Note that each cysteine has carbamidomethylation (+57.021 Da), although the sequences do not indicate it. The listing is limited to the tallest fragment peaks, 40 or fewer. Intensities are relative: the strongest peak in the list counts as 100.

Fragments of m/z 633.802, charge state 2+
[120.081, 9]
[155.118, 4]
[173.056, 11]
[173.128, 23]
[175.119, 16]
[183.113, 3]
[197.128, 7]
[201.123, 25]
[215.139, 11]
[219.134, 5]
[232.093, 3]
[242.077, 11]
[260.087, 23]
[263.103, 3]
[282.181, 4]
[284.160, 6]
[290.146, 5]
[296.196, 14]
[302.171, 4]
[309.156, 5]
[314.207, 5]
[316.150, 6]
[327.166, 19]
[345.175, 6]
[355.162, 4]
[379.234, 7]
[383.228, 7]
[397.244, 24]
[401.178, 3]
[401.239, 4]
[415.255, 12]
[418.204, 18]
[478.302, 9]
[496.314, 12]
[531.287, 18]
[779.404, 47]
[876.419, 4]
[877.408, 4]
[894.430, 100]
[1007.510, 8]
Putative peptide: GDSIDFTIQDR
Estimated probability: 0.99
PTMs: none
Matched intensity: 71%
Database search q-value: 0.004
Source protein: Putative Surface associated S-layer protein (NCAV_0187, A0A2K5AP30)
Position in protein: 545-555
Measured neutral mass: 1265.589 Da
Specificity: one end was not made by the enzyme
Annotated peaks:
[120.081, 9] = F immonium
[155.118, 4] = ?
[173.056, 11] = b2
[173.128, 23] = int(SI-CO)
[175.119, 16] = y1
[183.113, 3] = int(SI-H2O)
[197.128, 7] = int(TI-H2O)
[201.123, 25] = int(SI)
[215.139, 11] = int(TI)
[219.134, 5] = ?
[232.093, 3] = a3
[242.077, 11] = b3-H2O
[260.087, 23] = b3
[263.103, 3] = int(DF)
[282.181, 4] = ?
[284.160, 6] = ?
[290.146, 5] = y2
[296.196, 14] = ?
[302.171, 4] = ?
[309.156, 5] = ?
[314.207, 5] = ?
[316.150, 6] = int(DSI)
[327.166, 19] = ?
[345.175, 6] = ?
[355.162, 4] = b4-H2O
[379.234, 7] = ?
[383.228, 7] = ?
[397.244, 24] = ?
[401.178, 3] = y3-NH3
[401.239, 4] = ?
[415.255, 12] = ?
[418.204, 18] = y3
[478.302, 9] = ?
[496.314, 12] = ?
[531.287, 18] = y4
[779.404, 47] = y6
[876.419, 4] = y7-H2O
[877.408, 4] = y7-NH3
[894.430, 100] = y7
[1007.510, 8] = y8

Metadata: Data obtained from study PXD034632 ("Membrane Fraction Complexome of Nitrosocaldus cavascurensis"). This sample is of Candidatus Nitrosocaldus cavascurensis origin. Sample conditions: material: cell membrane fraction; medium: freshwater medium with 1 mM ammonium chloride and 1 mM pyruvate; setting: bioreactor batch culture at 68 °C, pH 7.0; extract: n-dodecyl-beta-D-maltoside solubilized membrane proteins, blue-native PAGE gel bands. Proteins were digested with trypsin. The mass spectrometer used for acquisition was Q Exactive HF. Where isotope peaks gave a fragment's charge, it was converted to its singly charged m/z.